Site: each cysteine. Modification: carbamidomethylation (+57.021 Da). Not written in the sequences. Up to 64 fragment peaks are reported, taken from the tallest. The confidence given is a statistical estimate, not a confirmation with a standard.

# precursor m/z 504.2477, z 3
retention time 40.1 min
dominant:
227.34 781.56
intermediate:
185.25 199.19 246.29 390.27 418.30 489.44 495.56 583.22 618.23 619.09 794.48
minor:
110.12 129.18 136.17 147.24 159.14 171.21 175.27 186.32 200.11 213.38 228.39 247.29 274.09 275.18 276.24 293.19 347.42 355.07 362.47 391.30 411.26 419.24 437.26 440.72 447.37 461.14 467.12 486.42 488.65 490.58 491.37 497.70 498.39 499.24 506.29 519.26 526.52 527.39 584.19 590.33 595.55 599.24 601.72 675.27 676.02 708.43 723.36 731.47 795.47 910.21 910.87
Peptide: GAQAAGPEPGGASERR
Posterior probability: 0.50
Measured neutral mass: 1509.721 Da
Assigned peaks: 175.27 = y1; 390.27 = b9(2+); 498.39 = parent-H2O(3+); 519.26 = y10-H2O(2+); 583.22 = y12-H2O(2+); 618.23 = y5; 675.27 = y6

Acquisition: This sample is of Mus musculus origin. Experimental condition: material: retina; genotype: RhoP23H/WT heterozygous; health: retinitis pigmentosa model (autosomal dominant). The digest was prepared with trypsin. Data were collected with HCD fragmentation on Orbitrap Fusion Lumos. Fragment masses are of low resolution, good to about 0.5 m/z.